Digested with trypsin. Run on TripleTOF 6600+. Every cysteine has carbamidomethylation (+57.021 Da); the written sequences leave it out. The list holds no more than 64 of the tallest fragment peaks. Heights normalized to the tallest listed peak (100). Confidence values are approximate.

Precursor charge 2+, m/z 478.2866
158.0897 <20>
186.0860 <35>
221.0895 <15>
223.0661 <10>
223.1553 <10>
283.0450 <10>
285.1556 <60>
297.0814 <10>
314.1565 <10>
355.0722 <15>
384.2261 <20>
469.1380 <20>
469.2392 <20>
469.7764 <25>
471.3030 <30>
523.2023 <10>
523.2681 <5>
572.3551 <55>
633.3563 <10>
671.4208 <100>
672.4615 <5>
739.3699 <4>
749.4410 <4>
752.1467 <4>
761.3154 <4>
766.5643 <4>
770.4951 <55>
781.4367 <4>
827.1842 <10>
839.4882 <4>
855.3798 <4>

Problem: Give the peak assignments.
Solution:
m/z 471.3030: y4
m/z 572.3551: y5 +T
m/z 671.4208: y6 +V
m/z 770.4951: y7 +V
m/z 186.0860: b2 +NA
m/z 285.1556: b3 +V
m/z 384.2261: b4 +V
m/z 158.0897: a2
m/z 469.7764: precursor-NH3(2+)

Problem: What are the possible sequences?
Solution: NAVVTKPAR
Conf.: 99%

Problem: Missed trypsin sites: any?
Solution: It has none.

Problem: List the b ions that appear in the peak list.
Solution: b2, b3 and b4.